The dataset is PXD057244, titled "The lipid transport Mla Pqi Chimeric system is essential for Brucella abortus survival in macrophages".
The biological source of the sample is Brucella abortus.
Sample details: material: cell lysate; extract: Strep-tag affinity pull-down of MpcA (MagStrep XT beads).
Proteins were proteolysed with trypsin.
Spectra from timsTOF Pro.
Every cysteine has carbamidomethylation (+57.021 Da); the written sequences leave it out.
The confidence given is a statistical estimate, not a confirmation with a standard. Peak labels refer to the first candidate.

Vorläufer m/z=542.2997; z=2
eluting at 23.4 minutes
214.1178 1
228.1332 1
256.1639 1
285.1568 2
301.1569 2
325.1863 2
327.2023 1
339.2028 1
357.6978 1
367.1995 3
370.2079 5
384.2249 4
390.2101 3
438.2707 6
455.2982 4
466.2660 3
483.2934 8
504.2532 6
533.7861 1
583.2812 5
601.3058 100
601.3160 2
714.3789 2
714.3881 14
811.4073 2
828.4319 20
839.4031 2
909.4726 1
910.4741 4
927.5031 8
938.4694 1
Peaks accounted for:
VN internal 214.1178
NL internal 228.1332
b(3) 256.1639
y(6)++ 301.1569
NLP internal 325.1863
VNL internal 327.2023
y(7)++ 357.6978
b(4) 370.2079
y(4) 390.2101
a(5) 455.2982
b(5)-NH3 466.2660
b(5) 483.2934
y(5) 504.2532
prec-NH3++ 533.7861
y(6) 601.3058
y(7) 714.3881
y(8)-NH3 811.4073
y(8) 828.4319
b(10) 909.4726
y(9)-NH3 910.4741
y(9) 927.5031
Best hit: GVVNLPNGTGR
ID confidence: very high, 99%
Not ruled out: none found
Monoisotopic mass: 1082.5833 Da
Precursor error: +1.5 ppm
Matched intensity: 87%
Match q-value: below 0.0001
Protein: Large ribosomal subunit protein uL1 (rplA, Q57CP5)
Position in protein: 61-71